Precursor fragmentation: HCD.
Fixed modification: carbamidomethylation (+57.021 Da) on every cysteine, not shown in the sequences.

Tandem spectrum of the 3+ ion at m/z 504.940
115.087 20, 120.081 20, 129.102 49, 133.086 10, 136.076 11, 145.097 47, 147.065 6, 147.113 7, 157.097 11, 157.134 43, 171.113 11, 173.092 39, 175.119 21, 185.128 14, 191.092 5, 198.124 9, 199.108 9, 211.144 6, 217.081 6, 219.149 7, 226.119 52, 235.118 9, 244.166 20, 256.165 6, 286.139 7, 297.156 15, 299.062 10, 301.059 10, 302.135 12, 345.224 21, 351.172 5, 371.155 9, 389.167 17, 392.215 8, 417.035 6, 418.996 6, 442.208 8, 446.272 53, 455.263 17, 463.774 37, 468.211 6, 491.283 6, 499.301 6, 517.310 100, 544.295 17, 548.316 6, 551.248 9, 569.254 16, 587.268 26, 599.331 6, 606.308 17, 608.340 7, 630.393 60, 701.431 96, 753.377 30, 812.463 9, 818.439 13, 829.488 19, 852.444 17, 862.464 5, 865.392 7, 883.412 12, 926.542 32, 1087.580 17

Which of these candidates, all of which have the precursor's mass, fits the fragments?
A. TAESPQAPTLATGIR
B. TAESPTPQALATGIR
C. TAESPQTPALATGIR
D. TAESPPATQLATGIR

The answer is B, TAESPTPQALATGIR. Matches among the b and y ions: 9 for A, 14 for B, 10 for C and 9 for D.

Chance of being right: 99%
Annotated peaks: 145.097 -> a(2), 157.134 -> int AL-28, 171.113 -> int GI, 173.092 -> b(2), 175.119 -> y(1), 185.128 -> int AL, 198.124 -> int PQ-28, 199.108 -> int PT, 217.081 -> int ES, 226.119 -> int PQ, 256.165 -> int ALA, 286.139 -> int SPT, 297.156 -> int PQA, 302.135 -> b(3), 345.224 -> y(3), 371.155 -> b(4)-18, 389.167 -> b(4), 446.272 -> y(4), 455.263 -> y(9)-17^2+, 463.774 -> y(9)^2+, 468.211 -> b(5)-18, 499.301 -> y(5)-18, 517.310 -> y(5), 569.254 -> b(6)-18, 587.268 -> b(6), 608.340 -> int PTPQAL, 630.393 -> y(6), 701.431 -> y(7), 812.463 -> y(8)-17, 829.488 -> y(8), 883.412 -> b(9), 926.542 -> y(9)